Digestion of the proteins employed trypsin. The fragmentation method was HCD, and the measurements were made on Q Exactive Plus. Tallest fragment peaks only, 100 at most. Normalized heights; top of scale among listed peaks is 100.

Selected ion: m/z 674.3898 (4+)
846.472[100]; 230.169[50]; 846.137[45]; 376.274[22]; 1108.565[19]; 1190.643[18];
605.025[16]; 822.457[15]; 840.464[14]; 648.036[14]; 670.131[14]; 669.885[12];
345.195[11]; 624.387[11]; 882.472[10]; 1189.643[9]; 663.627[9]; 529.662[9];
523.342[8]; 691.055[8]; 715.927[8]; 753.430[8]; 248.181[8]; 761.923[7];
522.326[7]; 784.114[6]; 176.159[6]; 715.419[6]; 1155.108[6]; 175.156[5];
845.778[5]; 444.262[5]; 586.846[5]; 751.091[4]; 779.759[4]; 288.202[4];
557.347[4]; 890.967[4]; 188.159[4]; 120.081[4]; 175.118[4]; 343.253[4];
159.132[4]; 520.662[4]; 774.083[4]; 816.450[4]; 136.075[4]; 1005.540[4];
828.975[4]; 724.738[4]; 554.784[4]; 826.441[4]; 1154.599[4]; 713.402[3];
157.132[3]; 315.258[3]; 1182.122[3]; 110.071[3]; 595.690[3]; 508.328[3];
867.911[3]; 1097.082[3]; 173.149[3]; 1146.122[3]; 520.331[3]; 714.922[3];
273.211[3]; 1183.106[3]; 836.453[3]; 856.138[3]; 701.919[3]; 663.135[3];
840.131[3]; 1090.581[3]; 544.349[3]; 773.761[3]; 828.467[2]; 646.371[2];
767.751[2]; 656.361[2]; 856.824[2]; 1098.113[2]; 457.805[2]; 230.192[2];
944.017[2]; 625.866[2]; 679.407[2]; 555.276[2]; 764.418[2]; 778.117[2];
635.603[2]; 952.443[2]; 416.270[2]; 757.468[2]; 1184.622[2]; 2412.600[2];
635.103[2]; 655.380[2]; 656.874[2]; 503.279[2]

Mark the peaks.
y1 (376.274), y2 (523.342), y3 (624.387), y4 (753.430), y5 (882.472), y7 (1108.565), y7^2 (554.784), y9^2 (761.923), y10^2 (826.441), y11^2 (890.967), y12^3 (713.402), y13^3 (751.091), y14^3 (784.114), b1 (345.195), b2 (444.262), b3 (557.347), b4^2 (457.805), b5^2 (522.326), b6^2 (586.846), b8^3 (529.662), b10^3 (605.025), b11^3 (648.036), b12^3 (691.055), b13^3 (724.738), b14^3 (773.761), a2 (416.270), precursor-H2O^4 (669.885), precursor-NH3^4 (670.131), imm. F (120.081), whole tag (230.169)

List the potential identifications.
1. [TMT6plex]-DVLK[TMT6plex]EEGK[TMT6plex]PEEETFK[TMT6plex] (very high, 99%)

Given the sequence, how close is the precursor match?
That is an error of +0.1 ppm, since the calculated m/z is 674.3897.